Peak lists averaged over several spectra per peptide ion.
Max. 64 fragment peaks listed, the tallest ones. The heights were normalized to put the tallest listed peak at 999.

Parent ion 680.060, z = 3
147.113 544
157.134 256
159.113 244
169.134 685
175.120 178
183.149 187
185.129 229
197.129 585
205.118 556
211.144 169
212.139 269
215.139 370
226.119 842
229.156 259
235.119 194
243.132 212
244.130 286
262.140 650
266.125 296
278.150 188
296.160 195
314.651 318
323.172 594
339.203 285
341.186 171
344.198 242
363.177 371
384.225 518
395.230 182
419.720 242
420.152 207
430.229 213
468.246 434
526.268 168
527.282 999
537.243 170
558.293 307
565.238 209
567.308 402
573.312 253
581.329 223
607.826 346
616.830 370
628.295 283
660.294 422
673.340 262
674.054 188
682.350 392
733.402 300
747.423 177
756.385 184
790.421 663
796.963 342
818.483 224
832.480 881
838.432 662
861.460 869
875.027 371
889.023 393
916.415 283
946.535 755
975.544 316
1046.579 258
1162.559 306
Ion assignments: 832.48 = b16²⁺ | 946.54 = b18²⁺ | 262.14 = y2 | 147.11 = y1 | 889.02 = b17²⁺ | 215.14 = a2 | 796.96 = b15²⁺ | 244.13 = y2-H2O | 243.13 = b2 | 674.05 = p-H2O³⁺ | 747.42 = b14²⁺
Top hit: EIETRPGSIVRGVVVAIDK (90%)
Mods: none; Share of listed intensity explained: 21%; Bond coverage: 6 of 18

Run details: The sample derives from Escherichia coli. Method used for fragmentation: HCD.